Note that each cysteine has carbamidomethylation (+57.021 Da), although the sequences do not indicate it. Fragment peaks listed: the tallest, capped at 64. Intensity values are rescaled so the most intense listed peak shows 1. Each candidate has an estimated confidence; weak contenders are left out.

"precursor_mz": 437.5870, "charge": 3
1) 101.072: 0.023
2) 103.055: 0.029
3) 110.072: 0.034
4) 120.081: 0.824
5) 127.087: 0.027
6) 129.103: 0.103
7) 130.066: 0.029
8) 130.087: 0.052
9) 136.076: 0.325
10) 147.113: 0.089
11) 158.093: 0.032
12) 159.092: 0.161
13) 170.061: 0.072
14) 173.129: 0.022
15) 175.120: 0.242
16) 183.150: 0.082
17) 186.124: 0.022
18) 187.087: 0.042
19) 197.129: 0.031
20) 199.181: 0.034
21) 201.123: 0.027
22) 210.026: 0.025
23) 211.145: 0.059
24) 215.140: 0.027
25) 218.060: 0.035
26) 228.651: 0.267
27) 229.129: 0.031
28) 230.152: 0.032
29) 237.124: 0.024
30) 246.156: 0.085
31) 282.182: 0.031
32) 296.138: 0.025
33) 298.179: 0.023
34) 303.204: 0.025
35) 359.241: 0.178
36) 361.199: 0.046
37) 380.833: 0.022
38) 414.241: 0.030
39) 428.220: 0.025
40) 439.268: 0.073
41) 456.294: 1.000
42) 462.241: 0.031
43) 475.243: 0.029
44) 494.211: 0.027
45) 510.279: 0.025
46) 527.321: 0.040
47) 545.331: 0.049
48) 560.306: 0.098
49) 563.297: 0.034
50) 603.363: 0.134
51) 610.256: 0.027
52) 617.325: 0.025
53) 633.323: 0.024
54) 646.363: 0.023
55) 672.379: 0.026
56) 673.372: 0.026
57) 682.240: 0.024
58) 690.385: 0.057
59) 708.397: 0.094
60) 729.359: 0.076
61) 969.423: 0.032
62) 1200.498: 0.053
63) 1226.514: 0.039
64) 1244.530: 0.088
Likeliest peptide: TKLTTYFPLAR [very strong, 99%]
Theoretical neutral mass: 1309.7394 Da
Intensity explained: 70%
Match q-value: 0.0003
Peak assignments: 120.081: immonium F | 136.076: immonium Y | 158.093: y1-NH3 | 175.120: y1 | 183.150: PL-CO internal | 197.129: LT-H2O internal | 211.145: PL internal | 215.140: LT internal | 228.651: y4^2 | 229.129: y2-NH3 | 230.152: b2 | 246.156: y2 | 282.182: PLA internal | 359.241: y3 | 439.268: y4-NH3 | 456.294: y4 | 527.321: b5-H2O | 545.331: b5 | 560.306: b10-NH3^2 | 603.363: y5 | 690.385: b6-H2O | 708.397: b6

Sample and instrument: This sample is of Sordaria macrospora origin. The protease used was trypsin. What were the spectra measured on? Q Exactive HF. Charge deconvolution was applied to those fragments whose charge was readable.